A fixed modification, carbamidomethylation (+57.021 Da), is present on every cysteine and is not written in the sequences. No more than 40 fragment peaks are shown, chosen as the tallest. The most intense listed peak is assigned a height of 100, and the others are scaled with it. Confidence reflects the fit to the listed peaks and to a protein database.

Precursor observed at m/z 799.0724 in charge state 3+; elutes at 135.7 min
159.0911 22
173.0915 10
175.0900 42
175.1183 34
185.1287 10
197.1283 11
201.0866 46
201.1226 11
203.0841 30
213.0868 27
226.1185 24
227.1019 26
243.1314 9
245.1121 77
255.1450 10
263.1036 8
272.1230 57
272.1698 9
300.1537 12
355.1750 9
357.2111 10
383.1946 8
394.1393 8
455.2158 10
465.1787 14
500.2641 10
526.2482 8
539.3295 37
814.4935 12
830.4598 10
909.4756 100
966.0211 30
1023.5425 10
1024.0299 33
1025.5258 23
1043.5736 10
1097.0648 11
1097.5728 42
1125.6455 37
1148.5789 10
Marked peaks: 175.1183: y(1) +R, 272.1698: y(2) +P, 539.3295: y(5) +GPL, 909.4756: y(17)(2+), 966.0211: y(18)(2+) +L, 1097.0648: y(20)(2+) +FD, 203.0841: b(2) +AM, 465.1787: b(4) +FD, 255.1450: y(2)-NH3, 175.0900: a(2), 394.1393: internal-MFD
Best candidate: AMFDLPQGVLYLDGNSLGPLPR and a sodium ion in place of a proton (+21.982 Da), position not fixed by the fragments [0.40]
Precursor neutral mass: 2394.195 Da

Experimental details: Species in the dataset: Alteromonas macleodii and Ruegeria pomeroyi DSS-3. Conditions of this sample: strain: DSS-3; material: cells; medium: acetate. Digestion: trypsin. Spectra were acquired on Orbitrap Fusion.